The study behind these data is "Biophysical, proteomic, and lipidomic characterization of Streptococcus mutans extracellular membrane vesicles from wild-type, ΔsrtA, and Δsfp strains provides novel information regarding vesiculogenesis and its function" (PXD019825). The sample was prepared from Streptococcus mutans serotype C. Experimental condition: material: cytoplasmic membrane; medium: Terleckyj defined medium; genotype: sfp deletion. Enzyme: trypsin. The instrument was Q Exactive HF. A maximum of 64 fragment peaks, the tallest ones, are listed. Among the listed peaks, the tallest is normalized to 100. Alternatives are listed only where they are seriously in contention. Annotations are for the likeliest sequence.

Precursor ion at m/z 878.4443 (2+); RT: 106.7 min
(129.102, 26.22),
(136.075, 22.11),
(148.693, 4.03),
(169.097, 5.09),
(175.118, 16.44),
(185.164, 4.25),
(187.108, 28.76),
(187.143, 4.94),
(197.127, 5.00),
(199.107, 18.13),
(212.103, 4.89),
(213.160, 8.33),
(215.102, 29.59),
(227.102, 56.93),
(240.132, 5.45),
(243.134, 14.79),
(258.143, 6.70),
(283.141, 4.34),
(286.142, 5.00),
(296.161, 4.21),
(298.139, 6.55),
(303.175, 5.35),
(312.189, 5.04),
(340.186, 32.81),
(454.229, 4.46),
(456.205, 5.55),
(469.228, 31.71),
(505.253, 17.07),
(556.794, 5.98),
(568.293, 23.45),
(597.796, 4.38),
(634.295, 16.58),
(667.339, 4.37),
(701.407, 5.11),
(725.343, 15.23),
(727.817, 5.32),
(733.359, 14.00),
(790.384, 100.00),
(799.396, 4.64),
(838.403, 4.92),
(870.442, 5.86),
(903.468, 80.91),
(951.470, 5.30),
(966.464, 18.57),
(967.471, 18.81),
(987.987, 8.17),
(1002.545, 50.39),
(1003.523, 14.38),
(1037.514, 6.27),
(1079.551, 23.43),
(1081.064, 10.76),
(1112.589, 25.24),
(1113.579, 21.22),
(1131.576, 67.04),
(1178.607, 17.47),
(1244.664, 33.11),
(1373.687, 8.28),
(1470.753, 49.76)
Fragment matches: y1 = 175.118 | y3 = 303.175 | y5 = 505.253 | y6 = 634.295 | y7 = 733.359 | y8 = 790.384 | y9 = 903.468 | y10 = 1002.545 | y11 = 1131.576 | y12 = 1244.664 | y14 = 1470.753 | b2 = 215.102 | b3 = 286.142 | y11-H2O = 1113.579 | a2 = 187.108 | a3 = 258.143 | internal AP = 169.097 | internal VI-CO = 185.164 | internal PE-CO = 199.107 | internal VI = 213.160 | internal PE = 227.102 | internal EI = 243.134 | internal APE = 298.139 | internal PEI = 340.186 | internal PEIE = 469.228 | internal PEIEV = 568.293
Proposed peptides:
- DVAPEIEVIGVEAMGAR: high
Monoisotopic mass: 1754.8873 Da
Share of listed intensity explained: 71%
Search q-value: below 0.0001
Organism: Streptococcus mutans
Precursor neutral mass: 1754.874 Da
Residues the ladder does not order: D1-V2, P4-E5, A13-M14, G15-A16